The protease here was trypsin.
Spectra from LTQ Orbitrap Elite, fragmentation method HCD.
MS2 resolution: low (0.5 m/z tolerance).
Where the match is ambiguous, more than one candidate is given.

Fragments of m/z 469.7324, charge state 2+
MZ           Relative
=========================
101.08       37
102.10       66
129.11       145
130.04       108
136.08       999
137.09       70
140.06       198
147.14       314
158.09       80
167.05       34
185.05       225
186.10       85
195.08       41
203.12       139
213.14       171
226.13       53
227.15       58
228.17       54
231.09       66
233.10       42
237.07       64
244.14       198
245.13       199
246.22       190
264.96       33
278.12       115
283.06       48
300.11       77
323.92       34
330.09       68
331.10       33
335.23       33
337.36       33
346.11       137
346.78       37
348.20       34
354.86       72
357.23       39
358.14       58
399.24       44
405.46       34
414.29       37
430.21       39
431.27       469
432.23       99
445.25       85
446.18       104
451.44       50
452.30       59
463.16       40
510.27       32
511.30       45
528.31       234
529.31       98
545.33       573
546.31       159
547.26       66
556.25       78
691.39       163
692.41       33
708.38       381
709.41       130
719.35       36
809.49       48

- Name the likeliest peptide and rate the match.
  ETYNGQVK [confident]

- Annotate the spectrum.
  {"102.10": "a(1)", "129.11": "y(1)-H2O", "136.08": "imm. Y", "147.14": "y(1)", "203.12": "a(2)", "213.14": "b(2)-H2O", "231.09": "b(2)", "246.22": "y(2)", "357.23": "y(3)-NH3", "414.29": "y(4)-NH3", "431.27": "y(4)", "432.23": "y(4) 13C", "528.31": "y(5)-NH3", "529.31": "y(5)-NH3 13C", "545.33": "y(5)", "546.31": "y(5) 13C", "691.39": "y(6)-NH3", "692.41": "y(6)-NH3 13C", "708.38": "y(6)", "709.41": "y(6) 13C", "809.49": "y(7)"}

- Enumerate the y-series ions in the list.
  y1, y2, y4, y5, y6 and y7.

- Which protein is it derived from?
  IMP dehydrogenase/GMP reductase (Ccel_0394, B8I5W2, Ruminiclostridium cellulolyticum), residues 279 to 286.

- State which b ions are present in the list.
  b2.

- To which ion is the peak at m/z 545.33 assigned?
  Assignment for m/z 545.33: y(5), i.e. the last 5 residues (NGQVK), charge 1+.